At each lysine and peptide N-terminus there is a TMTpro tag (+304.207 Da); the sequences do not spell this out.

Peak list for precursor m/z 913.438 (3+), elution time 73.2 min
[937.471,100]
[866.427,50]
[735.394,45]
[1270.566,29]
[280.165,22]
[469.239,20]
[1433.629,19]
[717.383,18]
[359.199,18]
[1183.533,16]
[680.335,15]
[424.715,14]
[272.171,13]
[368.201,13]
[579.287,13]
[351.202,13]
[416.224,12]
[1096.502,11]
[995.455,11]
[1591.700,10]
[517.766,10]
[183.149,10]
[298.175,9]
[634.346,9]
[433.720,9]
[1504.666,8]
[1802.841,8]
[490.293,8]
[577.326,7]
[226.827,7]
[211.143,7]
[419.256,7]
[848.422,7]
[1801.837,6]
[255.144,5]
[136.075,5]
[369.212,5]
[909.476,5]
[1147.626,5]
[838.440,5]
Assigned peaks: 272.17 -> y2, 359.20 -> y3, 416.22 -> y4, 579.29 -> y5, 680.34 -> y6, 995.46 -> y8, 1096.50 -> y9, 1183.53 -> y10, 1270.57 -> y11, 1433.63 -> y12, 1504.67 -> y13, 1591.70 -> y14, 1801.84 -> y16, 419.26 -> b1, 490.29 -> b2, 577.33 -> b3, 634.35 -> b4, 735.39 -> b5, 866.43 -> b6, 937.47 -> b7, 255.14 -> y2-NH3, 717.38 -> b5-H2O, 848.42 -> b6-H2O, 838.44 -> a6, 909.48 -> a7, 183.15 -> PL-CO internal, 211.14 -> PL internal, 280.17 -> PLS-H2O internal, 298.18 -> PLS internal, 369.21 -> APLS internal, 136.08 -> Imm-Y, 1802.84 -> y16 M+1
Putative IDs:
* NASGTMAPLSAYSSTEWTYGSPR, probability 99%
Mods: only the fixed ones; Calculated monoisotopic mass: 2737.2978 Da; Matched intensity: 85%; Bonds covered: 19 of 22; Order not shown by the fragments: P8-L9, E16-W17, P22-R23

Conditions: Proteins were digested with trypsin. Instrument | Orbitrap Fusion Lumos.